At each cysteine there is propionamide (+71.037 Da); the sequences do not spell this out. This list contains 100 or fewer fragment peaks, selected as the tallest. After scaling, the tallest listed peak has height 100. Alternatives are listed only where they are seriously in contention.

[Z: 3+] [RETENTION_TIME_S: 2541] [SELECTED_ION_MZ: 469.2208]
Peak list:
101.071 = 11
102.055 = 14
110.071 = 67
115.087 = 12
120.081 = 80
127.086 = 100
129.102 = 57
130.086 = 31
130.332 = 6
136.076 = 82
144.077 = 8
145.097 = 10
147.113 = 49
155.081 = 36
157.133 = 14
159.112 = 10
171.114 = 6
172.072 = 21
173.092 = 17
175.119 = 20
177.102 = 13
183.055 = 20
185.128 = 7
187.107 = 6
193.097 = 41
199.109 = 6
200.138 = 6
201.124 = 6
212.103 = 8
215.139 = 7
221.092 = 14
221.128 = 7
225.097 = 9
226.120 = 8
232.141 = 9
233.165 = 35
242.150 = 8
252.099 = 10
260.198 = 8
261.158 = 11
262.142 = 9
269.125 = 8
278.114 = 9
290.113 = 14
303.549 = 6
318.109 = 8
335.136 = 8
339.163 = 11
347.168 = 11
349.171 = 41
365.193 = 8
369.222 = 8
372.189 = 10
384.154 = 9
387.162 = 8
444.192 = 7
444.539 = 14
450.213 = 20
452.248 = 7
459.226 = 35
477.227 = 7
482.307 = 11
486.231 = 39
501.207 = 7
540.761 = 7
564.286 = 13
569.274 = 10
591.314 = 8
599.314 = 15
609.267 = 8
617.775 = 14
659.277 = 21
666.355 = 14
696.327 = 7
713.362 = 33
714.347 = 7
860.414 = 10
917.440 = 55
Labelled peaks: imm H at 110.071, imm F at 120.081, a2 at 127.086, y1-H2O at 129.102, y1-NH3 at 130.086, imm Y at 136.076, int. NG-CO at 144.077, y1 at 147.113, b2 at 155.081, int. NG at 172.072, int. GY-CO at 193.097, int. PN at 212.103, int. GY at 221.092, int. HS at 225.097, b3-NH3 at 252.099, y2 at 262.142, b3 at 269.125, int. GYG at 278.114, int. NGY at 335.136, y3 at 349.171, int. NLH at 365.193, y12^3 at 450.213, y8^2 at 459.226, y4 at 486.231, y9^2 at 540.761, y10^2 at 569.274, y5 at 599.314, y11-NH3^2 at 617.775, y6-NH3 at 696.327, y6 at 713.362, y7 at 860.414, y8 at 917.440
Putative peptide: GPNGYGFNLHSDK
Confidence: very high
Could also be: none
Precursor mass error: -1.2 ppm; Matched intensity: 66%; Bond coverage: 12 of 12; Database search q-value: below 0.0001; Precursor neutral mass: 1404.641 Da; Stretches of unproven order: none

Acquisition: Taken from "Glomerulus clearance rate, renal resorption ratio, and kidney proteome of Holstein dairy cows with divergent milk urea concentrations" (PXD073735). Organism of origin: Bos taurus. Recorded for this sample: strain: German Holstein; material: kidney cortex and medulla; medium: total mixed ration, 15% crude protein. The digest was prepared with trypsin. Spectra were acquired on Q Exactive HF.